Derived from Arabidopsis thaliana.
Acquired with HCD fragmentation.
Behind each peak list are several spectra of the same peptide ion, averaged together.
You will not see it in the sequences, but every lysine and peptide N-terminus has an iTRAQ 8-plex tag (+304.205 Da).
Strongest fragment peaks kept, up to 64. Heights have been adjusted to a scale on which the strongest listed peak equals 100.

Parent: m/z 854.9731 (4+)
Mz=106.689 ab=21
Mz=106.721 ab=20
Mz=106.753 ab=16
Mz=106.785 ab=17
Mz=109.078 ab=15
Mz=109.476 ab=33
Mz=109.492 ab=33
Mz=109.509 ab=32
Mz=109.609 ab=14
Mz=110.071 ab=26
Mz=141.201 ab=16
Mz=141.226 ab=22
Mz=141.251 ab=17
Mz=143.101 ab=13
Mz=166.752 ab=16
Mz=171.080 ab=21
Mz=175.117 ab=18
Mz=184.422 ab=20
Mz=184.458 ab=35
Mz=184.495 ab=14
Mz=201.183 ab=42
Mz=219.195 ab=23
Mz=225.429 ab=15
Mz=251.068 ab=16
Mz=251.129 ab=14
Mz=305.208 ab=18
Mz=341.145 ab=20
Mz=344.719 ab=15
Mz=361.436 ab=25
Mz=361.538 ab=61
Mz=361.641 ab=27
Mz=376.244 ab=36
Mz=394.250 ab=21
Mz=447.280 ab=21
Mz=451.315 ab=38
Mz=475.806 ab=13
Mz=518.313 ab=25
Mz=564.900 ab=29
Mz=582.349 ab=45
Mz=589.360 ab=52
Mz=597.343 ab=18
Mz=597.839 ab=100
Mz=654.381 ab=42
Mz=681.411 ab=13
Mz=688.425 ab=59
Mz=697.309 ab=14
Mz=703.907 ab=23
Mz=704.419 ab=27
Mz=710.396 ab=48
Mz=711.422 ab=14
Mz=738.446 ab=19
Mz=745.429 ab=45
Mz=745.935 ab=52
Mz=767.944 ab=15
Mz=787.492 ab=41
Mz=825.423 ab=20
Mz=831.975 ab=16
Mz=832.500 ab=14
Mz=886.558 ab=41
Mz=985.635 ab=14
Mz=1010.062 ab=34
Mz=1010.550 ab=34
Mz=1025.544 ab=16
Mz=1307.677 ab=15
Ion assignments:
110.071	H immonium
305.208	cleaved tag
341.145	internal-PDQ
376.244	b1
447.280	b2
451.315	y1
518.313	b3
582.349	y2
589.360	b4
681.411	y3
688.425	b5
697.309	internal-PDQIQD
738.446	y4
767.944	b13^2
787.492	b6
831.975	b14^2
886.558	b7
985.635	b8
1010.062	b17^2
1010.550	b17^2 M+1
Possible identities:
- AAAAVVVVLSHPDQIQDVIFGDEGVMK (confidence 99%)
Formula: C139[13C]14H250N38[15N]2O45S
Theoretical neutral mass: 3415.8635 Da
Explained intensity: 34%
Cleavages seen: 15 of 26